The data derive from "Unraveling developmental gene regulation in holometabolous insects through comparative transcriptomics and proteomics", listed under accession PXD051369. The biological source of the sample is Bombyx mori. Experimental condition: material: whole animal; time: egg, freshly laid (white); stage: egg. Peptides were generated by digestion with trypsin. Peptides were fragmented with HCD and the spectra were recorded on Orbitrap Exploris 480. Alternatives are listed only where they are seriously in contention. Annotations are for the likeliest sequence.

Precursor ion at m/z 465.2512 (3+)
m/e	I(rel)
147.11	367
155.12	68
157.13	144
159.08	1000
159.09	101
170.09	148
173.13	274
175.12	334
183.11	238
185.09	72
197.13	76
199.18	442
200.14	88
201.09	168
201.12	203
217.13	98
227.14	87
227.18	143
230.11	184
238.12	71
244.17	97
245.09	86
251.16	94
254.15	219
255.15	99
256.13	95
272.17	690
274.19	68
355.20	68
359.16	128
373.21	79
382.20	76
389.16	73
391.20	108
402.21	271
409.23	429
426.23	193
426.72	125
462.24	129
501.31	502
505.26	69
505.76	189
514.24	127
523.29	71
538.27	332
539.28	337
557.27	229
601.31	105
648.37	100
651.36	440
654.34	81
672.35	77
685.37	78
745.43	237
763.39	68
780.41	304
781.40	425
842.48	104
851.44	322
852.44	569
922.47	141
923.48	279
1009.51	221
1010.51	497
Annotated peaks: 175.12 = y1 +R | 272.17 = y2 +P | 409.23 = y3 +H | 538.27 = y4 +Q(+0.98) | 651.36 = y5 +L | 780.41 = y6 +E | 851.44 = y7 +A | 426.23 = y7^2+ | 922.47 = y8 +A | 1009.51 = y9 +S | 505.26 = y9^2+ | 159.08 = b2 +SA | 255.15 = y2-NH3 | 254.15 = b3-H2O | 244.17 = a3 | 230.11 = int SAA | 359.16 = int SAAE
Proposed peptide: SAILSAAELQ(+0.98)HPR
Confidence in the match: confident, 99%
Molecular formula: C60H100N18O20
Calculated monoisotopic mass: 1392.7361 Da
Matched intensity: 39%